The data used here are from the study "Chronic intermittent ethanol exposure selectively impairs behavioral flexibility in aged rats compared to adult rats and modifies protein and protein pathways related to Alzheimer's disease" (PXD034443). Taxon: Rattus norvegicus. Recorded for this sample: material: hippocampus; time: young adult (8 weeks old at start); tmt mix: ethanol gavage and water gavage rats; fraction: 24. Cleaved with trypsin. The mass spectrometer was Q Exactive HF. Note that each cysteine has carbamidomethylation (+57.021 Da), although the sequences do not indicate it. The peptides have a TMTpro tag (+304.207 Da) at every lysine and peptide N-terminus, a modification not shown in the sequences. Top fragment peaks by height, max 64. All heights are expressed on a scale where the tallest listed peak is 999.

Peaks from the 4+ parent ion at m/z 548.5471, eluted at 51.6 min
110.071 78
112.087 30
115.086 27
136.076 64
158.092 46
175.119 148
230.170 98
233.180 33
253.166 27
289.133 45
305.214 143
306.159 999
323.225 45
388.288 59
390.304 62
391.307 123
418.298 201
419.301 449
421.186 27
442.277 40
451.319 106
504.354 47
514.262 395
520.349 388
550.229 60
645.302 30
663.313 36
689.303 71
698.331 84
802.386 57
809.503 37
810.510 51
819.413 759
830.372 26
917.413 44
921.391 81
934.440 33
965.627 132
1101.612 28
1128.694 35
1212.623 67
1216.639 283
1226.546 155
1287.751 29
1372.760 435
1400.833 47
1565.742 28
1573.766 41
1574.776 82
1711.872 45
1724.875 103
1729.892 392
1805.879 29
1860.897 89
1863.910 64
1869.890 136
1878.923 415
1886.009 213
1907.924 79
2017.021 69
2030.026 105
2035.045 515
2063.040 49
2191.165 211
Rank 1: LKDYEDLREDMR [firm, 99%]
Precursor neutral mass: 2190.159 Da
Stretches of unproven order: K2-D3, L7-R8
Peaks accounted for: 175.119: y1 | 306.159: y2 | 421.186: y3 | 550.229: y4 | 819.413: y6 | 934.440: y7 | 1226.546: y9 | 418.298: b1 | 965.627: b3 | 1128.694: b4 | 1372.760: b6 | 1886.009: b10 | 158.092: y1-NH3 | 289.133: y2-NH3 | 689.303: y5-NH3 | 802.386: y6-NH3 | 917.413: y7-NH3 | 390.304: a1 | 2191.165: parent | 514.262: EDLR internal | 112.087: immonium R-NH3 | 136.076: immonium Y | 305.214: intact tag